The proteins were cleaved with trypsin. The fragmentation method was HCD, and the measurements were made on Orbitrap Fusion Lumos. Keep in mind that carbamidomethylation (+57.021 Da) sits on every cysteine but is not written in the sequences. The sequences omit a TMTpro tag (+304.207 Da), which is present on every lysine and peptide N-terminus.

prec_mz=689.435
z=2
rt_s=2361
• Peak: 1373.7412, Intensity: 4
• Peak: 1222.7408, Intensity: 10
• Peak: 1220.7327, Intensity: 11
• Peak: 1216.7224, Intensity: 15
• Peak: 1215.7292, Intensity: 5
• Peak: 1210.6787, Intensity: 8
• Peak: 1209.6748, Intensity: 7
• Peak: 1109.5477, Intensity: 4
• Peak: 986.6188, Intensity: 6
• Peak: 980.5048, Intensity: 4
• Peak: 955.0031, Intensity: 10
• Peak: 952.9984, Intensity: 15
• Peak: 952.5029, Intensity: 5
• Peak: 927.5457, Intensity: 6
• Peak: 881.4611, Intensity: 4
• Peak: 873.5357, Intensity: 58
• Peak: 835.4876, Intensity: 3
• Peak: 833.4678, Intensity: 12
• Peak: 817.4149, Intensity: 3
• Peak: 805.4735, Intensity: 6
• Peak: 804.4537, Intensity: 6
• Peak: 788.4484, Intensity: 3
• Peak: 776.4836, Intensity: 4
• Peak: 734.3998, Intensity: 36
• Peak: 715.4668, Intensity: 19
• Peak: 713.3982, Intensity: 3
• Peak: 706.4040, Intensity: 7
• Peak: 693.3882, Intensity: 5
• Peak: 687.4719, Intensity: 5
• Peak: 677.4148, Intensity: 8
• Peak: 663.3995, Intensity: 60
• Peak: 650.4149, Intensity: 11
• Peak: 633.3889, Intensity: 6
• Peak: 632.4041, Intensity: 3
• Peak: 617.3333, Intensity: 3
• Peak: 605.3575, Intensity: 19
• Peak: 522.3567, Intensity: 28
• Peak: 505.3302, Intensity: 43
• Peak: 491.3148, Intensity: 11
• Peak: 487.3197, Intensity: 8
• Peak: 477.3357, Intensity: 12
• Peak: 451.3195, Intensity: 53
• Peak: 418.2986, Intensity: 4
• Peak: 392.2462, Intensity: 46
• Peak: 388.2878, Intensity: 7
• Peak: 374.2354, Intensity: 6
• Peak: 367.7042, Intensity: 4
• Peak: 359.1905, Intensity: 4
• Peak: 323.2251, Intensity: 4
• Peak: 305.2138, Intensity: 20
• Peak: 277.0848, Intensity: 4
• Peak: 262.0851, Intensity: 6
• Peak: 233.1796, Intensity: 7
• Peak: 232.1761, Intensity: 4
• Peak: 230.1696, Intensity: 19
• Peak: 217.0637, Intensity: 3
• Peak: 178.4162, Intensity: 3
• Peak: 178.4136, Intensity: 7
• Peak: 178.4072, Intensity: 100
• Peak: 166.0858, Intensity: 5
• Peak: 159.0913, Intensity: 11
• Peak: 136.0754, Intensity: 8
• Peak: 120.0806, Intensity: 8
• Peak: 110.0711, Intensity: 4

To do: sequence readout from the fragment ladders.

Since the precursor at m/z 689.435 has charge 2+, its neutral mass is 1376.855 Da.

y ions: C-terminus first, starting mass water plus a proton (19.018):
y1 451.3195: +432.3017 = K(+304.21)
y3 663.3995: +212.0800 = a gap consistent with D + P
y4 776.4836: +113.0841 = L/I
y5 873.5357: +97.0521 = P
y6 986.6188: +113.0831 = L/I
What remains between the final y ion and the whole peptide (MH+)? 391.24 = S with the terminal +304.21

b series, read from the N-terminus, starting from a proton (1.007):
b1 392.2462: +391.2389 = S with the terminal +304.21
b2 505.3302: +113.0840 = L/I
b4 715.4668: +210.1366 = a gap consistent with L/I + P
b6 927.5457: +212.0789 = a gap consistent with D + P
Subtract the last b ion from the whole peptide (MH+, less water): 432.31 = K(+304.21)

From these steps alone: SLPL[gap 212.0789]K. Each L may be isoleucine.

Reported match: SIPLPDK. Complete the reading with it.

Gap 212.0789 -> PD (212.080)
Total: 1376.852 Da calculated, 1376.855 Da from the precursor.

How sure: 0.98
Ion assignments: 305.21: tag ion, 392.25: b1, 451.32: y1, 477.34: a2, 487.32: b2-18, 505.33: b2, 663.40: y3, 687.47: a4, 715.47: b4, 776.48: y4, 873.54: y5, 927.55: b6, 986.62: y6